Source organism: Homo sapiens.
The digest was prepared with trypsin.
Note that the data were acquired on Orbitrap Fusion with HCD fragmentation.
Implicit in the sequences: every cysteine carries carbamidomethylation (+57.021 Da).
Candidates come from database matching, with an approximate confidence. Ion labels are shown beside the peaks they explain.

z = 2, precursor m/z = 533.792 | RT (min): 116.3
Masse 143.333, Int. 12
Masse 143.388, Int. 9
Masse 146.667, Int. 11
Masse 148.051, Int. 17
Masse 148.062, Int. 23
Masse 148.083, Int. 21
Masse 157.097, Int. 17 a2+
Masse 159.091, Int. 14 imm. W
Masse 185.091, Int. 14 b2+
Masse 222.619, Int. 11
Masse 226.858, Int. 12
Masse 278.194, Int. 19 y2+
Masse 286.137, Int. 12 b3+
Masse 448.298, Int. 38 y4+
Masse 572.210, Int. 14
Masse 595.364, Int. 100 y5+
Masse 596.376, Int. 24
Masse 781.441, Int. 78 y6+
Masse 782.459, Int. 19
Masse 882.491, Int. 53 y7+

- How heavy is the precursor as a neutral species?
  With 1.00728 as the proton mass, (m/z − 1.00728) × 2 = 1065.569 Da.

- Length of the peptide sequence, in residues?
  The peptide is 9 residues long.

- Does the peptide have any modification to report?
  Yes. On the peptide: a heavy SILAC label on R9.

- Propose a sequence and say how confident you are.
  {"SPTWFGIPR(+6)": "secure"}

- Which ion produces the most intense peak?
  m/z 595.364 is assigned as y5+, that is, the last 5 residues (FGIPR), charge 1+.